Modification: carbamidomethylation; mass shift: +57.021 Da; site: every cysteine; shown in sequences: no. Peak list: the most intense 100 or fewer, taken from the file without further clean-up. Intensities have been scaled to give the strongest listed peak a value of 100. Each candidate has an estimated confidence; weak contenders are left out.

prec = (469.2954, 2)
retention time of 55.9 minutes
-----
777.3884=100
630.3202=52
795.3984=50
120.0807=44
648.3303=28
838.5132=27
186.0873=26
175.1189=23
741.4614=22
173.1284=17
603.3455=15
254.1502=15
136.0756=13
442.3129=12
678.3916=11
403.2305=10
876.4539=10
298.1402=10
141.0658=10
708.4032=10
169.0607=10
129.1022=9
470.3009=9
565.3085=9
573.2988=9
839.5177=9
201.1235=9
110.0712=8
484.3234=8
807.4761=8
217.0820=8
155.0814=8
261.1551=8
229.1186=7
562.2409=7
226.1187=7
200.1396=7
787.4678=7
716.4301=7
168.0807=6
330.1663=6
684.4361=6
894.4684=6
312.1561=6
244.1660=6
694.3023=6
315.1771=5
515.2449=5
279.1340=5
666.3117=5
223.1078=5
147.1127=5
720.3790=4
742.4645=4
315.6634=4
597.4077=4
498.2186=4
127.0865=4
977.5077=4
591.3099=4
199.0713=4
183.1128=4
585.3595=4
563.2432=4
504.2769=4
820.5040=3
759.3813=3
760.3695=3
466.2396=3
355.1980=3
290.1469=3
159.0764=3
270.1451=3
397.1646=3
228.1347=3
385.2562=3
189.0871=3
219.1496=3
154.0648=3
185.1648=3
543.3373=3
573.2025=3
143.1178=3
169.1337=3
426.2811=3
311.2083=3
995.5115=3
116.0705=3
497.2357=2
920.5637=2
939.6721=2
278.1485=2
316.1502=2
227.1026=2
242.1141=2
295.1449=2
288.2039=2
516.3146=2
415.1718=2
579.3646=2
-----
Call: VPGSLVIPR, 90%
Theoretical neutral mass: 936.5757 Da; Matched intensity: 15%; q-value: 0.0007; Order not shown by the fragments: I7-P8
Identified fragments:
y8 838.5132
y1 175.1189
y7 741.4614
b3 254.1502
y8 M+1 839.5177
y4 484.3234
y6 684.4361
y7 M+1 742.4645
y5 597.4077
y8-H2O 820.5040
y3 385.2562
a2 169.1337
Further peaks fit a co-eluting peptide: ANIDTVFGSTLDR [z=3] - b2 186.0873, y2 290.1469, y3 403.2305, y4 504.2769, b5 515.2449, y5 591.3099, y6 648.3303, y7 795.3984, y8 894.4684, y9 995.5115

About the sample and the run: Digestion protease: trypsin. Measurements were performed with Orbitrap Exploris 480 as the instrument.